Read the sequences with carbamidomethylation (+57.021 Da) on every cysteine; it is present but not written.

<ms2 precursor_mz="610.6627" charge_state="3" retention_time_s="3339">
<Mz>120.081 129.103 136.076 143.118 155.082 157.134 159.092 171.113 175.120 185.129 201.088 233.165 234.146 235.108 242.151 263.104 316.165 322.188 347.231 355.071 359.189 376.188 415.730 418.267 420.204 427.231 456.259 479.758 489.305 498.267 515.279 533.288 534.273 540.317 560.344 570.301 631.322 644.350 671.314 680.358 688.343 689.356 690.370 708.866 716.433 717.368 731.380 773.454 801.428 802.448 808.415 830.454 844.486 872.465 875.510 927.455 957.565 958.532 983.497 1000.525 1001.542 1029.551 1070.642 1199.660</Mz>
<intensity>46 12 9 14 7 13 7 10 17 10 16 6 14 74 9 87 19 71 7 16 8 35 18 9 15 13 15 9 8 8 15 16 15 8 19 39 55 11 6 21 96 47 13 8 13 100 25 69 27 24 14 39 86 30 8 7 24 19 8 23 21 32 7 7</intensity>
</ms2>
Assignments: y(1) +R at 175.120, y(2) +F at 322.188, y(4) +PD at 534.273, y(5) +P at 631.322, y(5)^2 at 316.165, y(6) +G at 688.343, y(7) +L at 801.428, y(8) +A at 872.465, y(9) +Q at 1000.525, b(4) at 456.259, b(5) +N at 570.301, b(6) +F at 717.368, b(6)^2 at 359.189, b(7) +I at 830.454, b(7)^2 at 415.730, b(8)^2 +Q at 479.758, b(9) +A at 1029.551, b(9)^2 at 515.279, b(11) +LG at 1199.660, y(6)-17 at 671.314, y(9)-17 at 983.497, internal LG-28 at 143.118, internal GP at 155.082, internal LA-28 at 157.134, internal LG at 171.113, internal LA at 185.129, internal DF-28 at 235.108, internal IQ at 242.151, internal DF at 263.104, immonium F at 120.081
Candidates:
- RLADNFIQALGPPDFR - 99%
Chemical formula: C83H128N24O23; Cleavages seen: 11 of 15; From protein: Leucine-rich repeat and fibronectin type-III domain-containing protein 4 (LRFN4, Q6PJG9); Protein positions: 54-69; Observed mass: 1828.966 Da; Residues the ladder does not order: R1-D4, P13-D14

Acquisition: The biological material was derived from Homo sapiens. Tandem mass spectra were obtained by HCD.